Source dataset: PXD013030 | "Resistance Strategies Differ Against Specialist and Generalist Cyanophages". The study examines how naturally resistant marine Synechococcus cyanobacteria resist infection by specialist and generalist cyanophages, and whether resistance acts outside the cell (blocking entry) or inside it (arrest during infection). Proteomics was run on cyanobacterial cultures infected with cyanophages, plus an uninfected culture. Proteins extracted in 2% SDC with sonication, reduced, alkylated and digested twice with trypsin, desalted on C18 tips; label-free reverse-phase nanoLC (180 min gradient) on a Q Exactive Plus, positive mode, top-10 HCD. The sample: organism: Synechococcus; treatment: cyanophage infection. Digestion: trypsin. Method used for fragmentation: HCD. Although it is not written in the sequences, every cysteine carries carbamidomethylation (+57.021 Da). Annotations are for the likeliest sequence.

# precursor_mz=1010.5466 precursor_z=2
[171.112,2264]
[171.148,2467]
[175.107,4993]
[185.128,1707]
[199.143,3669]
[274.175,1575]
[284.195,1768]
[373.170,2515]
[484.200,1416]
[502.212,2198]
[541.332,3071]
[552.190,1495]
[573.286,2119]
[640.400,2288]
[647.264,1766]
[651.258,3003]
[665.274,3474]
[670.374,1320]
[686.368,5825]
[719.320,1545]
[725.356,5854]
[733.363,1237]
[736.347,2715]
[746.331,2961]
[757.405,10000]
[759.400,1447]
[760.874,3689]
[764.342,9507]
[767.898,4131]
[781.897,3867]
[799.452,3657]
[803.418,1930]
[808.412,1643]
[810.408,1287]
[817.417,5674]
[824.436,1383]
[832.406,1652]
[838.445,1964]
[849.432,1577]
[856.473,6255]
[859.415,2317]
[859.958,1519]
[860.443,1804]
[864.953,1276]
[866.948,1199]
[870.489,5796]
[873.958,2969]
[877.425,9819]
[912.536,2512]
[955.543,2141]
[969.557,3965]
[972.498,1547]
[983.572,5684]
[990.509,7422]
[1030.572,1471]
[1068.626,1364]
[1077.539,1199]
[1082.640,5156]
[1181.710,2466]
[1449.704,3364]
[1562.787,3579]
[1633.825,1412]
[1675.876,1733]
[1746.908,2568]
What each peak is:
171.112 → b2
171.148 → VV-CO internal
175.107 → y2
185.128 → LA internal
199.143 → VV internal
274.175 → y3
284.195 → LAV internal
373.170 → b4
484.200 → b5-H2O
502.212 → b5
647.264 → b6-H2O
665.274 → b6
725.356 → b13++
736.347 → a7
746.331 → b7-H2O
764.342 → b7
781.897 → b14++
838.445 → b15++
849.432 → a8
859.415 → b8-H2O
864.953 → b16-H2O++
873.958 → b16++
877.425 → b8
972.498 → b9-H2O
990.509 → b9
1030.572 → y10
1077.539 → b10
1449.704 → b13
1562.787 → b14
1675.876 → b15
1746.908 → b16
Interpretation: LGSDEYVLLSEKDILAVVG
Probability: 0.99
Calculated monoisotopic mass: 2019.0776 Da
Error: +0.5 ppm
Matched intensity: 49%
Bond coverage: 13 of 18
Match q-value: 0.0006